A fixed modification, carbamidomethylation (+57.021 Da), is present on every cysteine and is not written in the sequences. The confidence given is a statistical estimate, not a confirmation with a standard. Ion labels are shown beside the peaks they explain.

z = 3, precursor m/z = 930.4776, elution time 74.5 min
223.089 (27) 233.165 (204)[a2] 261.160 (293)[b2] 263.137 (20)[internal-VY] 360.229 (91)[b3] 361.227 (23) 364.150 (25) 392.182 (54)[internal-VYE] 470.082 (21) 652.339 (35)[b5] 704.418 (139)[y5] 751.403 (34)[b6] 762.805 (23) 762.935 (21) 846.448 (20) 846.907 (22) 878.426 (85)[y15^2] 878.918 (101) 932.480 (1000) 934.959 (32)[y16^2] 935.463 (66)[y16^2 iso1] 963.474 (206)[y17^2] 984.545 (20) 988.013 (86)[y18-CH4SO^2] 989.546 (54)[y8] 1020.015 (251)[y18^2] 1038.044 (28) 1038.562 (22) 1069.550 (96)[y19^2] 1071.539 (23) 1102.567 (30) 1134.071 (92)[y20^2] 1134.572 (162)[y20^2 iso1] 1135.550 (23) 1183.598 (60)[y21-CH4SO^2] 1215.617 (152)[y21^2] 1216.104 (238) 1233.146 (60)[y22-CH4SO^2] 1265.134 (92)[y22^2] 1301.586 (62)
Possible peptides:
  LFVYEVIGLSQSTM[Oxidation]TDGLDYPIRR - 0.90
Mods: oxidation on M14; Error: +0.1 ppm; Share of listed intensity explained: 58%; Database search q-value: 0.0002; Protein: Ferredoxin--NADP reductase (petH, Q55318); Position in protein: 20-43; Protein's organism: Synechocystis sp.; Precursor neutral mass: 2788.411 Da

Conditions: This sample is of Synechocystis sp. PCC 6803 substr. GT-S origin. The study aims to model the structure of the cyanobacterial phycobilisome core and its coupling to the photosystems. Isolated phycobilisome core preparations were cross-linked with an isotope-coded cross-linker, and the cross-links were identified by mass spectrometry. The cross-link restraints were combined with homology modeling. Sample details: treatment: BS3 chemical cross-linking. Proteins were digested with trypsin. The instrument used was Q Exactive HF.